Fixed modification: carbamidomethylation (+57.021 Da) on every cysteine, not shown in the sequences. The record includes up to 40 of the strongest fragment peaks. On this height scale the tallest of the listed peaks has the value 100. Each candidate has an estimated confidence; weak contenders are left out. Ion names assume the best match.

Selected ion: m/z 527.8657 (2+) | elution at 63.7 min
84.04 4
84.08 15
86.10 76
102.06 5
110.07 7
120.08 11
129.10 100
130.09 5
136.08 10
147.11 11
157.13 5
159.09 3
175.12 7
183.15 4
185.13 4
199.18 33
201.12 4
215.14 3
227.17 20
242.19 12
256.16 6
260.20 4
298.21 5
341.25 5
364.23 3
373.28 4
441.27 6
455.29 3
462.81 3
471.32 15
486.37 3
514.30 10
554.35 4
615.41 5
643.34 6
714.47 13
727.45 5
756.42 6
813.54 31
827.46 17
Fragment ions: 147.11 -> y1, 260.20 -> y2, 373.28 -> y3, 486.37 -> y4, 615.41 -> y5, 714.47 -> y6, 813.54 -> y7, 471.32 -> y8^2+, 242.19 -> b2, 341.25 -> b3, 129.10 -> y1-18, 130.09 -> y1-17, 462.81 -> y8-17^2+, 441.27 -> internal VVEL, 455.29 -> internal VELL, 84.04 -> immonium E-18, 84.08 -> immonium K-17, 86.10 -> immonium L/I, 102.06 -> immonium E
Interpretation: IKVVELLLK, very high
Mods: none
Elemental formula: C51H95N11O12
Precursor error: +0.6 ppm
Share of listed intensity explained: 65%
Bond coverage: 8 of 8
Precursor neutral mass: 1053.717 Da
Residues whose order the peaks leave open: none

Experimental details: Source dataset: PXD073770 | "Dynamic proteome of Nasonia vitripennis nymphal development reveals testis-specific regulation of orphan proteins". organism=Nasonia vitripennis. Peptides were produced with trypsin as the protease. These spectra were measured on Q Exactive HF.